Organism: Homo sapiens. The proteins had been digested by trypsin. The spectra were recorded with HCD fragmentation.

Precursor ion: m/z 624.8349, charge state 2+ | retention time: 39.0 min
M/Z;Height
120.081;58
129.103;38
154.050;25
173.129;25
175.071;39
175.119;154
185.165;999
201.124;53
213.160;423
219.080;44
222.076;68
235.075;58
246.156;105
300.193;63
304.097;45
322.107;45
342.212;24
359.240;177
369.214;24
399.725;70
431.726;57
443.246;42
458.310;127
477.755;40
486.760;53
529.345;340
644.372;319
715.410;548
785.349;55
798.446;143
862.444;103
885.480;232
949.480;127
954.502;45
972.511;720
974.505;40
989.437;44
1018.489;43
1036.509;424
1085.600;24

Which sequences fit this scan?
VLSSM[Oxidation]ADAVLAR, 99%

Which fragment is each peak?
173.13 int LS-CO | 175.07 int SS | 175.12 y1 | 185.17 a2 | 201.12 int LS | 213.16 b2 | 219.08 int M[Oxidation]A | 235.08 int SM[Oxidation] | 246.16 y2 | 300.19 b3 | 304.10 int SSM[Oxidation]-H2O | 322.11 int SSM[Oxidation] | 342.21 y3-NH3 | 359.24 y3 | 369.21 b4-H2O | 399.73 y8-CH4SO^2 | 431.73 y8^2 | 458.31 y4 | 529.35 y5 | 644.37 y6 | 715.41 y7 | 798.45 y8-CH4SO | 862.44 y8 | 885.48 y9-CH4SO | 949.48 y9 | 972.51 y10-CH4SO | 1018.49 y10-H2O | 1036.51 y10 | 1085.60 y11-CH4SO

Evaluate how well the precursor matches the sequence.
The theoretical value, m/z 624.8345, yields a relative error of +0.7 ppm.

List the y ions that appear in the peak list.
y1, y2, y3, y4, y5, y6, y7, y8, y9 and y10.

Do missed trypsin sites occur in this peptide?
Missed sites: 0.

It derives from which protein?
Ornithine transcarbamylase, mitochondrial (OTC, P00480), residues 130 to 141.